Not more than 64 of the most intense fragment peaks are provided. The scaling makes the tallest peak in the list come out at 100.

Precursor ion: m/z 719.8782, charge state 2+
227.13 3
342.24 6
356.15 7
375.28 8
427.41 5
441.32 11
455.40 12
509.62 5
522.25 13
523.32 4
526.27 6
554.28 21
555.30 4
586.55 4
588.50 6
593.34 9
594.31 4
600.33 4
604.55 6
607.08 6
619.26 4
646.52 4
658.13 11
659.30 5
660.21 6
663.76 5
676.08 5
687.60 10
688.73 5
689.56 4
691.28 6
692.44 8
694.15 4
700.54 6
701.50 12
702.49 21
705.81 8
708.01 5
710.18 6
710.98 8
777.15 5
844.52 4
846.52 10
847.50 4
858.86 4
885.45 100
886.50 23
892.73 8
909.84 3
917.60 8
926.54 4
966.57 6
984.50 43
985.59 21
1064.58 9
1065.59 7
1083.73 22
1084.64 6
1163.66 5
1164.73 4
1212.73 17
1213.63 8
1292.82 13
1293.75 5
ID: ILEVVYEAM(ox)VEK (0.99)
Modified residues: oxidation on M9
Calculated monoisotopic mass: 1437.7425 Da
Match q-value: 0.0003
Protein: UPF0297 protein SAMN02745229_02078 (SAMN02745229_02078, A0A1M5Z8Z2)
Measured neutral mass: 1437.742 Da
Fragment annotation: 375.28 [y3] | 522.25 [y4] | 593.34 [y5] | 885.45 [y7] | 984.50 [y8] | 1083.73 [y9] | 1212.73 [y10] | 607.08 [y10(2+)] | 227.13 [b2] | 356.15 [b3] | 455.40 [b4] | 554.28 [b5] | 846.52 [b7] | 917.60 [b8] | 1064.58 [b9] | 1163.66 [b10] | 1292.82 [b11] | 966.57 [y8-H2O] | 427.41 [a4] | 526.27 [a5] | 710.98 [prec-H2O(2+)] | 523.32 [y4 iso1] | 555.30 [b5 iso1] | 594.31 [y5 iso1] | 847.50 [b7 iso1] | 886.50 [y7 iso1] | 985.59 [y8 iso1] | 1084.64 [y9 iso1] | 1164.73 [b10 iso1] | 1213.63 [y10 iso1] | 1293.75 [b11 iso1]

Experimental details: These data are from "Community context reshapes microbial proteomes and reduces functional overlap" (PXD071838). enzyme=trypsin. Peptides were fragmented with CID. Fragment m/z values are accurate only to about 0.5.